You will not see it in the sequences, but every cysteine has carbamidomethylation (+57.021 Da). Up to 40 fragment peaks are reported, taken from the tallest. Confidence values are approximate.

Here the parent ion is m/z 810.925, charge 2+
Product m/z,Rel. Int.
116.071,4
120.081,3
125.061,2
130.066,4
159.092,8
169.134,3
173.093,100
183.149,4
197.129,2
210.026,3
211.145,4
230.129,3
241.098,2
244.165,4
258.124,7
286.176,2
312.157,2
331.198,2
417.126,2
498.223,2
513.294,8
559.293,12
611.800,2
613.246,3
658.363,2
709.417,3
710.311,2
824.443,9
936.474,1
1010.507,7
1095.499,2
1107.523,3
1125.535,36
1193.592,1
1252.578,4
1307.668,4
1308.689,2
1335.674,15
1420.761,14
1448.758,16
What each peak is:
y_2 +PG	173.093
y_3 +I	286.176
b_4	513.294
b_6 +PV	709.417
b_7 +D	824.443
b_9 +AD	1010.507
b_10 +D	1125.535
b_11++ +P	611.800
b_12 +L	1335.674
b_13 +I	1448.758
b_10-H2O	1107.523
a_13	1420.761
internal-PV-CO	169.134
internal-PL-CO	183.149
internal-PV	197.129
internal-PL	211.145
internal-PVD	312.157
internal-DADD	417.126
internal-PVDAD	498.223
internal-PVDADD	613.246
imm. W	159.092
Likeliest peptide: RLGWPVDADDPLIPG - confident
Theoretical neutral mass: 1619.8308 Da | Explained intensity: 80% | Bond coverage: 8 of 14 | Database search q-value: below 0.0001 | Protein match: Pseudouridylate synthase RPUSD4, mitochondrial (LtaPh_0102800, A0A640K7I0) | Protein's organism: Leishmania tarentolae
Likely co-fragmented peptide: WALSDNFMVPMSPK, charge 2, m/z 811.89; its peaks: y_2 244.165, b_2 258.124, y_3 331.198, y_5 559.293, y_6 658.363, y_8 936.474, y_11 1252.578

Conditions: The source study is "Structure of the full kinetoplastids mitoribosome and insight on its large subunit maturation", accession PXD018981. The study covers Leishmania tarentolae and Trypanosoma cruzi cruzi. Protease: trypsin. The fragmentation method was HCD, and the measurements were made on Q Exactive.